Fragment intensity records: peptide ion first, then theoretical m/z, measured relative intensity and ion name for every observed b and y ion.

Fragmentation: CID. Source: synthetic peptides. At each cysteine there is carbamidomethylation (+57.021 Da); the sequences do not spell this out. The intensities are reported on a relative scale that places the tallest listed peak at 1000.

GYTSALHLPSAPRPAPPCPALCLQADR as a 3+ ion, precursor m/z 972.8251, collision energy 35
593.293 ... 10 <b6>
699.337 ... 40 <y12++>
730.352 ... 90 <b7>
760.404 ... 10 <b15++>
843.436 ... 240 <b8>
909.959 ... 60 <y16++>
937.473 ... 20 <b18++>
940.489 ... 20 <b9>
945.477 ... 30 <y17++>
988.993 ... 10 <y18++>
1037.520 ... 1000 <y19++>
1043.530 ... 10 <y9>
1094.062 ... 300 <y20++>
1098.558 ... 10 <b11>
1162.591 ... 290 <y21++>
1219.133 ... 100 <y22++>
1254.652 ... 20 <y23++>
1298.168 ... 30 <y24++>
1371.678 ... 50 <b26++>

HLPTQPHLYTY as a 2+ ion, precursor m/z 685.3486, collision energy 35
251.150 ... 490 <b2>
283.129 ... 40 <y2>
406.214 ... 90 <b7++>
446.192 ... 30 <y3>
449.251 ... 30 <b4>
462.756 ... 160 <b8++>
544.288 ... 330 <b9++>
559.276 ... 30 <y4>
560.277 ... 30 <y9++>
577.309 ... 160 <b5>
594.812 ... 350 <b10++>
616.819 ... 50 <y10++>
674.362 ... 40 <b6>
793.388 ... 200 <y6>
811.421 ... 90 <b7>
921.446 ... 20 <y7>
924.505 ... 150 <b8>
1087.568 ... 30 <b9>
1119.547 ... 1000 <y9>
1188.616 ... 20 <b10>
1232.631 ... 20 <y10>

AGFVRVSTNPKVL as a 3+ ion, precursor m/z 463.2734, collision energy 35
228.663 ... 50 <y4++>
231.170 ... 100 <y2>
266.156 ... 25 <b5++>
276.134 ... 125 <b3>
285.684 ... 75 <y5++>
315.690 ... 38 <b6++>
336.208 ... 125 <y6++>
359.265 ... 213 <y3>
375.203 ... 88 <b4>
379.724 ... 25 <y7++>
409.730 ... 125 <b8++>
429.258 ... 25 <y8++>
456.318 ... 388 <y4>
507.309 ... 425 <y9++>
515.277 ... 38 <b10++>
531.304 ... 62 <b5>
556.843 ... 750 <y10++>
570.361 ... 225 <y5>
579.325 ... 125 <b11++>
628.859 ... 963 <b12++>
630.372 ... 1000 <b6>
658.888 ... 413 <y12++>
671.409 ... 188 <y6>
717.404 ... 62 <b7>
758.441 ... 38 <y7>
818.452 ... 38 <b8>
932.495 ... 38 <b9>

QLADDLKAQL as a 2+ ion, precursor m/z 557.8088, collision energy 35
242.150 ... 417 <b2>
260.160 ... 115 <y2>
313.187 ... 177 <b3>
331.198 ... 198 <y3>
344.205 ... 10 <y6++>
401.719 ... 10 <y7++>
428.214 ... 365 <b4>
437.237 ... 229 <y8++>
459.293 ... 865 <y4>
492.261 ... 865 <b9++>
493.779 ... 42 <y9++>
543.241 ... 115 <b5>
572.377 ... 688 <y5>
656.325 ... 167 <b6>
687.404 ... 573 <y6>
784.420 ... 115 <b7>
802.430 ... 552 <y7>
855.457 ... 208 <b8>
873.468 ... 1000 <y8>
983.516 ... 42 <b9>
986.552 ... 21 <y9>

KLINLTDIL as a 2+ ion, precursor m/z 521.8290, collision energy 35
242.186 ... 20 <b2>
245.186 ... 70 <y2>
355.270 ... 140 <b3>
360.213 ... 40 <y3>
399.740 ... 90 <b7++>
456.282 ... 550 <b8++>
461.261 ... 120 <y4>
469.313 ... 60 <b4>
574.345 ... 40 <y5>
582.397 ... 180 <b5>
683.445 ... 120 <b6>
688.388 ... 130 <y6>
798.472 ... 500 <b7>
801.472 ... 30 <y7>
911.556 ... 1000 <b8>
914.556 ... 20 <y8>

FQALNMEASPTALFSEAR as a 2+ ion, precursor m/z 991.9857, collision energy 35
347.171 ... 120 <b3>
375.199 ... 60 <y3>
460.255 ... 60 <b4>
462.231 ... 210 <y4>
539.780 ... 10 <y10++>
574.298 ... 70 <b5>
575.299 ... 50 <y11++>
609.299 ... 410 <y5>
705.339 ... 130 <b6>
722.383 ... 280 <y6>
762.362 ... 40 <y14++>
793.420 ... 150 <y7>
818.904 ... 50 <y15++>
834.381 ... 150 <b7>
854.422 ... 110 <y16++>
894.468 ... 70 <y8>
905.419 ... 220 <b8>
918.451 ... 50 <y17++>
1078.553 ... 1000 <y10>
1089.503 ... 40 <b10>
1149.590 ... 630 <y11>
1190.551 ... 40 <b11>
1261.588 ... 120 <b12>
1278.632 ... 520 <y12>
1374.672 ... 110 <b13>
1409.673 ... 250 <y13>
1521.741 ... 90 <b14>
1523.716 ... 290 <y14>
1608.773 ... 20 <b15>
1636.800 ... 70 <y15>
1707.837 ... 100 <y16>
1737.815 ... 20 <b16>
1808.852 ... 20 <b17>

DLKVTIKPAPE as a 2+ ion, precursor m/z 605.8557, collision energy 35
229.118 ... 20 <b2>
245.113 ... 440 <y2>
316.150 ... 10 <y3>
357.213 ... 140 <b3>
413.203 ... 250 <y4>
448.284 ... 10 <b8++>
456.282 ... 590 <b4>
483.803 ... 70 <b9++>
491.800 ... 880 <y9++>
532.329 ... 350 <b10++>
541.298 ... 330 <y5>
548.342 ... 940 <y10++>
557.329 ... 130 <b5>
654.382 ... 230 <y6>
670.413 ... 170 <b6>
755.430 ... 1000 <y7>
798.508 ... 110 <b7>
854.498 ... 880 <y8>
895.561 ... 10 <b8>
966.598 ... 330 <b9>
982.593 ... 50 <y9>
1063.651 ... 100 <b10>

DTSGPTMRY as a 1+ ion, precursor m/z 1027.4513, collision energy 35
469.223 ... 30 <y3>
667.323 ... 20 <y5>
690.276 ... 20 <b7>
724.345 ... 30 <y6>
811.377 ... 30 <y7>
846.377 ... 110 <b8>
912.424 ... 1000 <y8>

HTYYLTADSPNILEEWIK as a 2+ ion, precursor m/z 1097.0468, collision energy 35
402.177 ... 30 <b3>
446.276 ... 60 <y3>
565.241 ... 90 <b4>
575.319 ... 100 <y4>
632.286 ... 30 <b11++>
678.325 ... 190 <b5>
688.828 ... 40 <b12++>
704.361 ... 90 <y5>
745.370 ... 10 <b13++>
779.372 ... 130 <b6>
809.891 ... 10 <b14++>
814.930 ... 30 <y14++>
817.445 ... 160 <y6>
850.409 ... 190 <b7>
874.412 ... 40 <b15++>
930.529 ... 30 <y7>
965.436 ... 530 <b8>
967.452 ... 50 <b16++>
1023.994 ... 90 <b17++>
1044.572 ... 10 <y8>
1052.468 ... 700 <b9>
1141.625 ... 1000 <y9>
1228.657 ... 740 <y10>
1263.564 ... 40 <b11>
1343.684 ... 380 <y11>
1376.648 ... 140 <b12>
1414.721 ... 320 <y12>
1489.732 ... 90 <b13>
1515.769 ... 440 <y13>
1618.775 ... 100 <b14>
1628.853 ... 240 <y14>
1747.817 ... 110 <b15>
1791.916 ... 160 <y15>
1933.897 ... 40 <b16>
1954.980 ... 180 <y16>

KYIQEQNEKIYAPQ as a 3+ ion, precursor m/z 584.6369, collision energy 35
244.129 ... 287 <y2>
315.166 ... 46 <y3>
405.250 ... 23 <b3>
478.230 ... 11 <y4>
517.251 ... 23 <b8++>
533.308 ... 23 <b4>
637.841 ... 46 <b10++>
662.351 ... 23 <b5>
719.409 ... 276 <y6>
754.891 ... 1000 <b12++>
790.409 ... 34 <b6>
803.417 ... 264 <b13++>
812.404 ... 11 <y13++>
848.451 ... 11 <y7>
1033.495 ... 34 <b8>

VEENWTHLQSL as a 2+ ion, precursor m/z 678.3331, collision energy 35
219.134 ... 290 <y2>
229.118 ... 220 <b2>
347.193 ... 60 <y3>
358.161 ... 80 <b3>
448.698 ... 40 <b7++>
460.277 ... 110 <y4>
472.204 ... 90 <b4>
505.241 ... 30 <b8++>
564.278 ... 100 <y9++>
569.270 ... 550 <b9++>
597.336 ... 160 <y5>
612.786 ... 790 <b10++>
628.799 ... 100 <y10++>
658.283 ... 170 <b5>
698.383 ... 310 <y6>
759.331 ... 50 <b6>
884.462 ... 150 <y7>
896.390 ... 200 <b7>
998.505 ... 180 <y8>
1009.474 ... 180 <b8>
1127.548 ... 300 <y9>
1137.532 ... 1000 <b9>
1224.564 ... 50 <b10>

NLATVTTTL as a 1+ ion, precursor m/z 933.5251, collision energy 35
299.171 ... 43 <b3>
400.219 ... 43 <b4>
435.245 ... 43 <y4>
499.287 ... 217 <b5>
534.313 ... 87 <y5>
600.335 ... 391 <b6>
635.361 ... 217 <y6>
701.383 ... 391 <b7>
706.398 ... 109 <y7>
802.430 ... 1000 <b8>
819.482 ... 43 <y8>